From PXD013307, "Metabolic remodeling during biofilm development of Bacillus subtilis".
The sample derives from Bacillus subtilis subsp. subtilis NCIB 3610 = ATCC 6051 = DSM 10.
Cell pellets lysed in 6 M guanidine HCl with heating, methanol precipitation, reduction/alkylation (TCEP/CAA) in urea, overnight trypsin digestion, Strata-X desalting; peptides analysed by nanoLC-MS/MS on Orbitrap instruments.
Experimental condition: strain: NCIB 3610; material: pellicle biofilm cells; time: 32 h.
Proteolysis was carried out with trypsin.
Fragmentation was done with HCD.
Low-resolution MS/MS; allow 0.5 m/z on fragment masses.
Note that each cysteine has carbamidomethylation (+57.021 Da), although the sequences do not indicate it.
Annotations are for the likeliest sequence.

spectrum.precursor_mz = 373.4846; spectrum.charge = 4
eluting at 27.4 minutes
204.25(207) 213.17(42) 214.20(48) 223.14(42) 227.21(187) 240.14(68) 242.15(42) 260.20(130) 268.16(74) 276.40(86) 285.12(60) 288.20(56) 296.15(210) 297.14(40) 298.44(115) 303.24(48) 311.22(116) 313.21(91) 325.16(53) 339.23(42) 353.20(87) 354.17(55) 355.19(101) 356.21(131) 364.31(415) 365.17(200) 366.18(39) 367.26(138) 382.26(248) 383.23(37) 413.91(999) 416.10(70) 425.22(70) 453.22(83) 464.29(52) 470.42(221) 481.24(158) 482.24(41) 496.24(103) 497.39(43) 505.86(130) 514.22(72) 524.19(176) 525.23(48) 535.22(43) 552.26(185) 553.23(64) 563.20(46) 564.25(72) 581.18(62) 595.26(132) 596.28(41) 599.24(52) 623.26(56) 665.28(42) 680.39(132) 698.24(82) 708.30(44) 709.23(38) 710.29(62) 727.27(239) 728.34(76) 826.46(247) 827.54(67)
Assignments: 204.25 (y2 +GK); 303.24 (y3 +V); 514.22 (y5 +PN); 727.27 (y7 +GR); 364.31 (y7^2); 826.46 (y8 +V); 413.91 (y8^2); 470.42 (y9^2 +I); 505.86 (y10^2 +A); 382.26 (b4); 481.24 (b5 +V); 552.26 (b6 +A); 665.28 (b7 +I); 595.26 (b12^2); 496.24 (y5-H2O); 464.29 (b5-NH3); 453.22 (a5); 276.40 (y8^3 or b6^2); 383.23 (b4 isotope); 482.24 (b5 isotope); 497.39 (y5-H2O isotope); 553.23 (b6 isotope); 728.34 (y7 isotope); 827.54 (y8 isotope)
Best hit: GKPVVAIVGRPNVGK
Probability correct: 0.99
PTMs: none
Elemental formula: C67H119N21O17
Theoretical neutral mass: 1489.9093 Da
Bonds covered: 8 of 14
Protein: GTPase Der (der, P50743)
Protein's organism: Bacillus subtilis
Measured neutral mass: 1489.909 Da
Residues whose order the peaks leave open: G1-V4, G9-R10, P11-N12, G14-K15